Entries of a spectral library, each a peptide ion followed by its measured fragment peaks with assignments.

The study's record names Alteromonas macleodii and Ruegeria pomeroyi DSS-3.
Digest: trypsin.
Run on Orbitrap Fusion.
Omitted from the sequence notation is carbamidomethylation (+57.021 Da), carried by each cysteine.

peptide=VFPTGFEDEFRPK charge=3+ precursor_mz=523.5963
155.081 / 4; 157.133 / 3; 158.092 / 3; 159.076 / 4 TG internal; 171.113 / 38 PT-CO internal; 173.092 / 9; 175.119 / 10; 177.102 / 13 GF-CO internal; 181.097 / 7 PT-H2O internal; 199.108 / 25 PT internal;
201.087 / 11; 205.097 / 7 GF internal; 214.118 / 3; 217.136 / 9; 219.149 / 100 a2; 226.155 / 4 y2-H2O; 233.165 / 4; 238.118 / 14 PTG-H2O internal; 244.165 / 17 y2; 245.076 / 4 ED internal;
245.130 / 5 FP internal; 246.156 / 3; 247.144 / 21 b2; 249.124 / 4 FE-CO internal; 256.129 / 11 PTG internal; 261.123 / 3; 272.124 / 5; 274.169 / 4 y4 2+; 277.118 / 4 FE internal; 287.151 / 4;
288.132 / 3 TGF-H2O internal; 293.111 / 3; 301.186 / 7; 304.175 / 3 FR internal; 306.144 / 7 TGF internal; 329.687 / 7 y5-H2O 2+; 343.160 / 3; 346.182 / 3; 364.150 / 3; 374.213 / 3;
375.202 / 16; 376.195 / 4; 400.267 / 10 y3; 403.198 / 11 FPTG internal; 415.208 / 3; 419.240 / 4; 435.187 / 3 TGFE internal; 441.550 / 12 y11 3+; 451.721 / 4 y7-H2O 2+; 460.727 / 4 y7 2+;
461.249 / 16; 474.242 / 4; 495.833 / 24; 532.244 / 6 PTGFE internal; 534.261 / 8 y8 2+; 540.243 / 3; 547.335 / 33 y4; 548.251 / 3; 562.772 / 15 y9 2+; 568.344 / 4;
569.349 / 5; 574.331 / 10; 587.330 / 4; 596.271 / 3; 598.273 / 3; 602.343 / 3; 604.288 / 6 y10-H2O 2+; 609.285 / 3; 613.295 / 25 y10 2+; 618.286 / 3;
618.792 / 3; 645.368 / 8; 647.265 / 7 PTGFED internal; 652.816 / 3 y11-H2O 2+; 658.364 / 6 y5-H2O; 661.821 / 31 y11 2+; 663.314 / 4 b11 2+; 676.377 / 27 y5; 716.395 / 7; 717.403 / 8;
774.368 / 3; 787.448 / 3; 788.447 / 4; 791.403 / 35 y6; 881.374 / 4; 902.437 / 6 y7-H2O; 920.445 / 33 y7; 930.522 / 3; 982.432 / 5; 996.443 / 5;
1067.511 / 10 y8; 1079.478 / 5; 1097.483 / 5; 1107.517 / 5 y9-NH3; 1124.536 / 49 y9; 1191.529 / 3; 1207.564 / 4 y10-H2O; 1208.578 / 4; 1225.583 / 35 y10; 1235.568 / 5
Assignment confidence: 99%

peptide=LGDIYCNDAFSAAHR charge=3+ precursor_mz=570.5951
155.081 / 6; 159.076 / 10 SA internal; 165.102 / 7; 171.113 / 27 b2; 175.119 / 44 y1; 181.097 / 28; 182.056 / 8; 183.113 / 13; 183.149 / 8; 187.071 / 8 DA internal;
187.144 / 8; 199.107 / 11; 199.180 / 25; 201.123 / 61 DI-CO internal; 207.113 / 10 FS-CO internal; 213.087 / 8; 214.155 / 6; 215.139 / 8; 227.102 / 7; 227.175 / 7;
229.117 / 12 DI internal; 230.077 / 6 ND internal; 235.107 / 8 FS internal; 240.134 / 5; 249.159 / 12 IY-CO internal; 254.150 / 7; 258.145 / 12 a3; 261.098 / 6; 269.124 / 6; 271.146 / 6 y5 2+;
275.080 / 12 CN internal; 277.156 / 6 IY internal; 284.124 / 11; 286.139 / 100 b3; 295.150 / 7 y2-NH3; 295.633 / 23; 307.074 / 6; 307.143 / 22; 312.178 / 22 y2; 322.188 / 5;
324.101 / 22 YC internal; 341.145 / 8; 371.228 / 25 a4; 372.133 / 6; 373.080 / 10; 378.180 / 27; 383.214 / 30 y3; 390.107 / 24 CND internal; 399.224 / 7 b4; 404.181 / 7;
421.260 / 18; 429.155 / 11; 444.154 / 7; 449.204 / 9 GDIY internal; 454.252 / 34 y4; 457.740 / 49; 461.145 / 8 CNDA internal; 461.250 / 7; 462.164 / 6; 493.206 / 15;
502.779 / 6; 503.324 / 11; 524.242 / 6; 541.284 / 97 y5; 553.170 / 15 YCND internal; 562.308 / 6; 566.240 / 6 y10-NH3 2+; 574.748 / 16 y10 2+; 583.228 / 5; 590.260 / 78;
631.378 / 10; 638.298 / 5; 647.275 / 7 y11-H2O 2+; 655.321 / 15; 656.284 / 12 y11 2+; 671.335 / 6; 682.298 / 6; 688.353 / 77 y6; 691.305 / 30; 744.462 / 10;
759.389 / 42 y7; 781.348 / 8; 791.391 / 7; 792.377 / 8; 804.391 / 19; 809.397 / 15; 817.420 / 12; 841.513 / 12; 874.417 / 26 y8; 908.466 / 15;
910.386 / 8; 914.471 / 28; 951.382 / 6 b8; 971.435 / 8 y9-NH3; 977.545 / 6; 988.458 / 42 y9; 1057.538 / 8; 1131.465 / 6 y10-NH3; 1148.489 / 31 y10; 1311.556 / 9 y11
Assignment confidence: 99%